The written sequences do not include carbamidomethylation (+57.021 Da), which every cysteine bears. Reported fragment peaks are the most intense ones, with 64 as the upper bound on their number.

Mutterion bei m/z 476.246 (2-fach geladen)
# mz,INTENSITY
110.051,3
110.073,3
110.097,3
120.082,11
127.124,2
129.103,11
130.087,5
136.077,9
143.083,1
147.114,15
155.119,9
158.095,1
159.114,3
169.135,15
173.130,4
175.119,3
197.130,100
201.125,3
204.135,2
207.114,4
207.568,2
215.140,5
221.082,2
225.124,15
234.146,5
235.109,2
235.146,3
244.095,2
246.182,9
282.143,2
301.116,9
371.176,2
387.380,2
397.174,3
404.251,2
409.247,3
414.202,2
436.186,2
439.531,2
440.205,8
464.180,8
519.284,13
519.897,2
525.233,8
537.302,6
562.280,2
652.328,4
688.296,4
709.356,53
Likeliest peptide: (ac)-SLGDQYVK (confident, 99%)
Modifications: acetylation on the N-terminus
Formula: C42H66N10O15
Intensity explained: 44%
Taxon: Homo sapiens
Neutral mass: 950.477 Da
Stretches of unproven order: S1-L2
Peak identities: 129.103 -> y1-H2O, 130.087 -> y1-NH3, 136.077 -> Imm-Y, 147.114 -> y1, 215.140 -> a2, 225.124 -> b2-H2O, 246.182 -> y2, 282.143 -> b3-H2O, 301.116 -> GDQ internal, 397.174 -> b4-H2O, 409.247 -> y3, 414.202 -> LGDQ internal, 464.180 -> GDQY internal, 525.233 -> b5-H2O, 537.302 -> y4, 652.328 -> y5, 688.296 -> b6-H2O, 709.356 -> y6

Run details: Material from Homo sapiens was analysed. The peptides result from digestion with trypsin. Fragmentation method: HCD.